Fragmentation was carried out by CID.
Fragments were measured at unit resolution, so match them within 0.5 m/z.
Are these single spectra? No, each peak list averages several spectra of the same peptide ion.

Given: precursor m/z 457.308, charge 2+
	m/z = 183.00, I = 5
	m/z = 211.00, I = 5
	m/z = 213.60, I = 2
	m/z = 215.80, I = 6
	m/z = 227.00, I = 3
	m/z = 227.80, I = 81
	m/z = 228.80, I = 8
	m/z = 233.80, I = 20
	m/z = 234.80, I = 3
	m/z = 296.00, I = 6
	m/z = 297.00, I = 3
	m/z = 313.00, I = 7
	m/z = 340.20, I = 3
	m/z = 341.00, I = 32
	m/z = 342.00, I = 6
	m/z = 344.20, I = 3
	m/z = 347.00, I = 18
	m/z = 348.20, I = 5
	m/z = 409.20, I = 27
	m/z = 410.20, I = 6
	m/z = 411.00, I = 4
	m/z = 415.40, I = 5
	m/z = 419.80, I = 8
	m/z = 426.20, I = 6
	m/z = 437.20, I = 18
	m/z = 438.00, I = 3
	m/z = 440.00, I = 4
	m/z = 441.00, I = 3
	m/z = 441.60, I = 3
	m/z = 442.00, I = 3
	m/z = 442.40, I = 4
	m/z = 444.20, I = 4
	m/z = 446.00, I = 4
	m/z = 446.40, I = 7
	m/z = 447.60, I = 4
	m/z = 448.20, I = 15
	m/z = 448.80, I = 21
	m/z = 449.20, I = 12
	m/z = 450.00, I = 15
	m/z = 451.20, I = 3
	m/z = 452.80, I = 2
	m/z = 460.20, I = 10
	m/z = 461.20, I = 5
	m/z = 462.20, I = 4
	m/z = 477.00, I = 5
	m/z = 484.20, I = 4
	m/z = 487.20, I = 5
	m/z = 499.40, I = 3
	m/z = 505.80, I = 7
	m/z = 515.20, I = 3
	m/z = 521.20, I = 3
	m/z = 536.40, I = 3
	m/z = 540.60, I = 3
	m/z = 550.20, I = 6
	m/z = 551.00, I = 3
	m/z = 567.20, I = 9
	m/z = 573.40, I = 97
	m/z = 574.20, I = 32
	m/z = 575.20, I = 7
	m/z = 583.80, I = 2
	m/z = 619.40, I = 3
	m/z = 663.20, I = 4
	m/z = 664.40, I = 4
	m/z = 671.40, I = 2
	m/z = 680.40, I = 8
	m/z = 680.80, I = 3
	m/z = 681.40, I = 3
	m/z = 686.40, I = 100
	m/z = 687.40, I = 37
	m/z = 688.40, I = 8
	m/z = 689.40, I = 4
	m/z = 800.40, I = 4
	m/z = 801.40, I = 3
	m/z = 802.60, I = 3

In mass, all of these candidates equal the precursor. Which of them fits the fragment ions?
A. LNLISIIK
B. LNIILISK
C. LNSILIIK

Final answer: B, LNIILISK. Ion types: b and y; matched: 7 for A, 11 for B and 4 for C.

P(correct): 99%
Assigned peaks:
- y6, 686.40
- y5, 573.40
- b2, 227.80
- y6 isotope, 687.40
- b3, 341.00
- y2, 233.80
- b4-NH3, 437.20
- y3, 347.00
- precursor-H2O++, 448.20
- y4, 460.20
- b5, 567.20
- b6, 680.40
- a3, 313.00
- b5-NH3, 550.20
- b2-NH3, 211.00
- y7, 800.40